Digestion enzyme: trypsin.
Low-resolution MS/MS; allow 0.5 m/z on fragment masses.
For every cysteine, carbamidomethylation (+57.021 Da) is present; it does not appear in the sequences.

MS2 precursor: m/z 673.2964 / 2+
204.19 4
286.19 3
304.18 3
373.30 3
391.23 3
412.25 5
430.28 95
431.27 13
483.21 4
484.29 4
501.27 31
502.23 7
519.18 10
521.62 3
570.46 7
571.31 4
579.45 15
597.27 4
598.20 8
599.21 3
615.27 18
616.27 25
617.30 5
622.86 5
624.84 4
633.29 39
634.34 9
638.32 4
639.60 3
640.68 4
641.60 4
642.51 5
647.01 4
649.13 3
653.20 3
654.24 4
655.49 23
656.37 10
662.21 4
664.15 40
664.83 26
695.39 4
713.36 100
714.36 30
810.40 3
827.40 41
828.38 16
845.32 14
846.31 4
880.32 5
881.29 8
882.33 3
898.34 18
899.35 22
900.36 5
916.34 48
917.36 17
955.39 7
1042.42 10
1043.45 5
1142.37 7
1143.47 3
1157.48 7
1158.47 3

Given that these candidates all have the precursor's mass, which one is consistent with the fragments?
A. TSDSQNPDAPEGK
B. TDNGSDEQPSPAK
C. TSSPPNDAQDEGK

A

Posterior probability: 0.99
Fragment ions: y7 at 713.36, y4 at 430.28, b9 at 916.34, y8 at 827.40, precursor-18^2 at 664.15, b6 at 633.29, y5 at 501.27, y7 M+1 at 714.36, y6 at 616.27, b9-17 at 899.35, b9-18 at 898.34, b6-18 at 615.27, b9 M+1 at 917.36, y8 M+1 at 828.38, y11^2 at 579.45, b8 at 845.32, y4 M+1 at 431.27, b5 at 519.18, y10 at 1042.42, b6 M+1 at 634.34, y6-18 at 598.20, b11 at 1142.37, y11 at 1157.48, y9 at 955.39, y6 M+1 at 617.30, y12^2 at 622.86, y4-18 at 412.25, y10 M+1 at 1043.45, b9-17 M+1 at 900.36, y5-18 at 483.21, b8 M+1 at 846.31, y2 at 204.19, y7-18 at 695.39, y11 M+1 at 1158.47, b4 at 391.23, b3-18 at 286.19, b11 M+1 at 1143.47, y8-17 at 810.40, b3 at 304.18